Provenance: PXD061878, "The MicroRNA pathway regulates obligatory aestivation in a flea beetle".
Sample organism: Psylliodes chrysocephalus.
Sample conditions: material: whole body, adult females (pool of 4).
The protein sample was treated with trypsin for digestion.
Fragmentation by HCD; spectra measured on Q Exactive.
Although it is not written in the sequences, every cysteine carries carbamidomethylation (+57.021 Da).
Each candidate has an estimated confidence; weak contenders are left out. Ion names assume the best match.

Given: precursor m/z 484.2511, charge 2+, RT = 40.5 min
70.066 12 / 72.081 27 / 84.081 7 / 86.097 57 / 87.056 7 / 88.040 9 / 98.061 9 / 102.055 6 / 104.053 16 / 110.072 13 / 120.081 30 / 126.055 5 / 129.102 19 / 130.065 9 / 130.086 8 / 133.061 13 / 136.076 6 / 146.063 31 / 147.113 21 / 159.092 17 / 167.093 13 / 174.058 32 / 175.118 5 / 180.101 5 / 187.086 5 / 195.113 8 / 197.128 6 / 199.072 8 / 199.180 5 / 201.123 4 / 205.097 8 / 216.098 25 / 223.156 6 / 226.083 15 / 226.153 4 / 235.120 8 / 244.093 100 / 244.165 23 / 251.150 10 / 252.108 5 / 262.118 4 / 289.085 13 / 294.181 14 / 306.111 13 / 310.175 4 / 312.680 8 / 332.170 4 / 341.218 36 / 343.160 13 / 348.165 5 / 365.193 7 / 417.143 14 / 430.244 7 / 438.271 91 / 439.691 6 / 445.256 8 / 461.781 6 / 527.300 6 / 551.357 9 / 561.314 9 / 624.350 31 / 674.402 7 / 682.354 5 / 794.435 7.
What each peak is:
y1: 147.113
y2: 244.165
y3: 341.218
y4: 438.271
y5: 551.357
y7: 794.435
b1: 174.058
b2: 289.085
b3: 417.143
y1-H2O: 129.102
y1-NH3: 130.086
y2-H2O: 226.153
a1: 146.063
imm. P: 70.066
imm. K-NH3: 84.081
imm. L/I: 86.097
imm. D: 88.040
imm. M: 104.053
Ranked matches:
1. [+42.0106]-MDQIPPPK (confidence 0.99)
Modified residues: acetylation on the N-terminus
Elemental formula: C43H70N10O13S
Calculated monoisotopic mass: 966.4845 Da
Share of listed intensity explained: 43%
Species: Psylliodes chrysocephalus
Neutral mass: 966.488 Da
Residues the ladder does not order: none